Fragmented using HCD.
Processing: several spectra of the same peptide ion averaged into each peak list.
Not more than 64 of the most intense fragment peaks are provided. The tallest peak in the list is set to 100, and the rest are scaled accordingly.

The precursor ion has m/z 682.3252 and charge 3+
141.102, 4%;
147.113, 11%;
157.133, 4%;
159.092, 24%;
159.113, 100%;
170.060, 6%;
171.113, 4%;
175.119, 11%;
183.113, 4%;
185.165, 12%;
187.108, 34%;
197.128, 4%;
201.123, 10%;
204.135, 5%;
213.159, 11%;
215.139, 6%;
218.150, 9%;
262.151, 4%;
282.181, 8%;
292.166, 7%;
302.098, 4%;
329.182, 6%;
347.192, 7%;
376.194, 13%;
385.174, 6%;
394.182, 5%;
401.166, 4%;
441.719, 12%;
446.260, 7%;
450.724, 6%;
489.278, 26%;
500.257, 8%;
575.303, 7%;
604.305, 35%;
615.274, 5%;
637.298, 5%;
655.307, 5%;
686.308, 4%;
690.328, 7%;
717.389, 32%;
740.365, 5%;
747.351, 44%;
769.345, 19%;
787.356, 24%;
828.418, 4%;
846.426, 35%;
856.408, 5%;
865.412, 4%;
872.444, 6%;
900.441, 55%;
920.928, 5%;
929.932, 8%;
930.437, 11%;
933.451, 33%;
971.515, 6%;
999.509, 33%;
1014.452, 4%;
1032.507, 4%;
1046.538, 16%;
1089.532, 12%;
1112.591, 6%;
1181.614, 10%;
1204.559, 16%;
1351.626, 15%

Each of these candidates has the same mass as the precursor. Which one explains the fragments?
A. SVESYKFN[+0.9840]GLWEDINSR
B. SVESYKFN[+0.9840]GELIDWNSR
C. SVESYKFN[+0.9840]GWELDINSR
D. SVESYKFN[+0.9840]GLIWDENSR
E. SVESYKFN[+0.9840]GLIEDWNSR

C, SVESYKFN[+0.9840]GWELDINSR.

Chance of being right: 99%
Peak labels: 159.092 -> Imm-W, 159.113 -> a2, 175.119 -> y1, 187.108 -> b2, 262.151 -> y2, 292.166 -> internal-YK, 376.194 -> y3, 385.174 -> b4-H2O, 489.278 -> y4, 604.305 -> y5, 717.389 -> y6, 740.365 -> y12 2+, 828.418 -> y7-H2O, 846.426 -> y7, 856.408 -> y14-H2O 2+, 865.412 -> y14 2+, 920.928 -> y15-H2O 2+, 929.932 -> y15 2+, 930.437 -> y15 2+ isotope, 1032.507 -> y8, 1089.532 -> y9, 1204.559 -> y10, 1351.626 -> y11